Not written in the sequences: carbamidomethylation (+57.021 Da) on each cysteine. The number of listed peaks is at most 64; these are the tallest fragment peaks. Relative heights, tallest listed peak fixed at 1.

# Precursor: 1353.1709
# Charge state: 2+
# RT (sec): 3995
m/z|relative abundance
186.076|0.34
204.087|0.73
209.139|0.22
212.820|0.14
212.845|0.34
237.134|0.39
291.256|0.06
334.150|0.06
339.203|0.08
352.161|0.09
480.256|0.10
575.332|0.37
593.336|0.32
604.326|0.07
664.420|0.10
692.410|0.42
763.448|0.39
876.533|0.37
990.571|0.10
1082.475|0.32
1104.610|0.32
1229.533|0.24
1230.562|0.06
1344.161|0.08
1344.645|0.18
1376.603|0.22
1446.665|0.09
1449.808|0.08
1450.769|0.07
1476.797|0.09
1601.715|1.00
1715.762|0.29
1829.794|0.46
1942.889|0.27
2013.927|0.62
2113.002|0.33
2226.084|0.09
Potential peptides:
1. HVDKLVALNNPQFFGSSSCGLCVR 0.99
Mods: only the fixed ones; Calculated monoisotopic mass: 2704.3214 Da; Error: +2.2 ppm; Explained intensity: 78%; Bonds covered: 13 of 23; Protein match: Uncharacterized protein (DPMN_131114, A0A9D4H414); Position in protein: 61-84; Measured neutral mass: 2704.327 Da
Labelled peaks:
| m/z | ion |
|---|---|
| 604.33 | y5+ |
| 1082.48 | y10+ |
| 1229.53 | y11+ |
| 1376.60 | y12+ |
| 1601.72 | y14+ |
| 1715.76 | y15+ |
| 1829.79 | y16+ |
| 1942.89 | y17+ |
| 2013.93 | y18+ |
| 2113.00 | y19+ |
| 2226.08 | y20+ |
| 237.13 | b2+ |
| 352.16 | b3+ |
| 480.26 | b4+ |
| 593.34 | b5+ |
| 692.41 | b6+ |
| 763.45 | b7+ |
| 876.53 | b8+ |
| 990.57 | b9+ |
| 1104.61 | b10+ |
| 1476.80 | b13+ |
| 334.15 | b3-H2O+ |
| 575.33 | b5-H2O+ |
| 209.14 | a2+ |
| 1344.16 | precursor-H2O++ |
| 1344.65 | precursor-NH3++ |

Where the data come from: Derived from Dreissena polymorpha. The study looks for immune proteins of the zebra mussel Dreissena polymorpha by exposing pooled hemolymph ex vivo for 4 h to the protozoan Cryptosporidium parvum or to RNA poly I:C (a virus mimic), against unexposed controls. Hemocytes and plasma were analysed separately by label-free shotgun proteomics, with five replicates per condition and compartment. For digestion, trypsin was used. Acquisition was done on Q Exactive HF.